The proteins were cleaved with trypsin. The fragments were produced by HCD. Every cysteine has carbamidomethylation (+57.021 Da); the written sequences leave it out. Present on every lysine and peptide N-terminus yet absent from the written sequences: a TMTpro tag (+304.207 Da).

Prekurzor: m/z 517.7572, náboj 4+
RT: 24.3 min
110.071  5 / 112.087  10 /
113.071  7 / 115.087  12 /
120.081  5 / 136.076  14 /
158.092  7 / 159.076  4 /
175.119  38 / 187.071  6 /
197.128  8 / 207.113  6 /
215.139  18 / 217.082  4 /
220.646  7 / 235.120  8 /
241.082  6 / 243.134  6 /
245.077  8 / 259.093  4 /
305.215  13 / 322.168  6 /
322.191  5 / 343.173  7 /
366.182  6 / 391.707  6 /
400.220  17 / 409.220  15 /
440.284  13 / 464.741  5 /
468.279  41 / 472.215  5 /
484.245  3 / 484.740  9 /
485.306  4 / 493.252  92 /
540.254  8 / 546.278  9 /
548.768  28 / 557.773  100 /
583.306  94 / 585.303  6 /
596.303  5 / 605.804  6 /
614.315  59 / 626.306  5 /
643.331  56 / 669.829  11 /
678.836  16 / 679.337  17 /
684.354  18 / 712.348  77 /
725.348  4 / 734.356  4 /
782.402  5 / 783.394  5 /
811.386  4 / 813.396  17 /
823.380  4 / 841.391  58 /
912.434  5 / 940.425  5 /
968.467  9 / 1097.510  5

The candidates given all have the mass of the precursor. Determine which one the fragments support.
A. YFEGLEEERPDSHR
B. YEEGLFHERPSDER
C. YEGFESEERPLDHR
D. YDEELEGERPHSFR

D, peptide YDEELEGERPHSFR.

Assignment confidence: 99%
Matched peaks:
* 175.119 = y1+
* 322.191 = y2+
* 409.220 = y3+
* 546.278 = y4+
* 643.331 = y5+
* 322.168 = y5++
* 400.220 = y6++
* 464.741 = y7++
* 493.252 = y8++
* 557.773 = y9++
* 614.315 = y10++
* 678.836 = y11++
* 468.279 = b1+
* 583.306 = b2+
* 712.348 = b3+
* 841.391 = b4+
* 158.092 = y1-NH3+
* 626.306 = y5-NH3+
* 782.402 = y6-NH3+
* 391.707 = y6-NH3++
* 968.467 = y8-NH3+
* 484.245 = y8-H2O++
* 484.740 = y8-NH3++
* 1097.510 = y9-NH3+
* 548.768 = y9-H2O++
* 605.804 = y10-NH3++
* 669.829 = y11-H2O++
* 734.356 = y12-H2O++
* 823.380 = b4-H2O+
* 440.284 = a1+
* 684.354 = a3+
* 813.396 = a4+
* 159.076 = internal EG-CO
* 187.071 = internal EG
* 215.139 = internal EL-CO
* 217.082 = internal DE-CO
* 235.120 = internal PH
* 241.082 = internal EE-H2O
* 243.134 = internal EL
* 245.077 = internal DE
* 259.093 = internal EE
* 343.173 = internal GER
* 472.215 = internal EGER
* 110.071 = imm. H
* 112.087 = imm. R-NH3
* 120.081 = imm. F
* 136.076 = imm. Y
* 305.215 = cleaved tag
* 679.337 = y11++ M+1